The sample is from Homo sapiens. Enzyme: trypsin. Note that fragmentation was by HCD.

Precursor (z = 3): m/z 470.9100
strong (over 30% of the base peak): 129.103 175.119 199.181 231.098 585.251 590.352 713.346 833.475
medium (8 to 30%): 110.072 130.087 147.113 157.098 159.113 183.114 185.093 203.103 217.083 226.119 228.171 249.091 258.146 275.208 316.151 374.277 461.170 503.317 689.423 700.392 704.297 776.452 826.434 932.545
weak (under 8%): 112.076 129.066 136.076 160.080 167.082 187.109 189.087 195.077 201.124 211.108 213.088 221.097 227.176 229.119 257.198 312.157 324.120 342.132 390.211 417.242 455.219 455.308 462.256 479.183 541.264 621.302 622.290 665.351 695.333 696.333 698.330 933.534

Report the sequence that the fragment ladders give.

Precursor m/z 470.9100, charge 3+, neutral mass 1409.708 Da.

Take water plus a proton (19.018) as the start and read the y series from the C-terminus:
y1 147.113: +128.095 = K
y2 275.208: +128.095 = K
y3 374.277: +99.069 = V
y4 503.317: +129.040 = E
y5 590.352: +87.035 = S
y6 689.423: +99.071 = V
y7 776.452: +87.029 = S
y8 833.475: +57.023 = G
y9 932.545: +99.070 = V
Beyond the last y ion, up to the whole peptide (MH+): 478.17 = residues left unassigned

b series | from N-terminus | start H+ (1.007):
b2 249.091: +248.084 = a gap that fits M(+15.99) + T (order open)
b4 479.183: +230.092 = a gap that fits E + T, or M + V (order open)

What the steps support is {248.084}{230.092}VGSVSEVKK; they leave the rest open.

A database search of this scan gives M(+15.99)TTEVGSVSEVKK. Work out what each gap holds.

Gap 248.084 -> M(+15.99)T (248.083)
Gap 230.092 -> TE (230.090)
The whole peptide comes to 1409.707 Da, against 1409.708 measured.

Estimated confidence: secure, 99%
Assignments: y5+ 590.35 | y1-H2O+ 129.10 | y8+ 833.48 | y3+ 374.28 | b2-CH4SO+ 185.09 | y6+ 689.42 | y1+ 147.11 | y2+ 275.21 | y1-NH3+ 130.09 | y9+ 932.55 | y4+ 503.32 | y7+ 776.45 | b2+ 249.09 | b4-H2O+ 461.17 | VSE internal 316.15 | b7-H2O+ 704.30 | y2-H2O+ 257.20 | y8++ 417.24 | b4+ 479.18 | a2+ 221.10